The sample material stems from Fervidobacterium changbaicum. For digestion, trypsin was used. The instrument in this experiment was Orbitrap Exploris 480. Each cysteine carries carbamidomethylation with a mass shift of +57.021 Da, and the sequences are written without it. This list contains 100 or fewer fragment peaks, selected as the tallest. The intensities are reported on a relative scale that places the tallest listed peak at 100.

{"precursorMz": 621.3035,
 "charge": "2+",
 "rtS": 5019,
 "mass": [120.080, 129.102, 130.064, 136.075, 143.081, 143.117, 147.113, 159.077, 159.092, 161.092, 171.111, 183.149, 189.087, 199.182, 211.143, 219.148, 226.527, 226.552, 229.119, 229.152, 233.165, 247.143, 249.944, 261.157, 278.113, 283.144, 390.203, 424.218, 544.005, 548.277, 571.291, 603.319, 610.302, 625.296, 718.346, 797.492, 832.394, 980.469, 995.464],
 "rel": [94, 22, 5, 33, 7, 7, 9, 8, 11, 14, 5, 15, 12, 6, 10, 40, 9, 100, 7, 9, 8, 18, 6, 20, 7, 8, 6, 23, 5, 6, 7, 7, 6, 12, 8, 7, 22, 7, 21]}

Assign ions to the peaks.
147.113 y1
261.157 y3
424.218 y4
571.291 y5
718.346 y6
832.394 y7
995.464 y8
247.143 b2
129.102 y1-H2O
219.148 a2
278.113 int. YN
120.080 imm(F)
136.075 imm(Y)

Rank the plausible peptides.
VFYNFFYGGK
Estimated confidence: 99%

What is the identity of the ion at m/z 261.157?
Peak m/z 261.157 -> y3: the last 3 residues (GGK), charge 1+.

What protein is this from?
ABC transporter substrate-binding protein (CBS1_02065, A0ABX5QQP1), residues 293 to 302.

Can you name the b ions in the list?
b2.

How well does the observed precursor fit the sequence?
A theoretical m/z of 621.3031 puts the error at +0.6 ppm.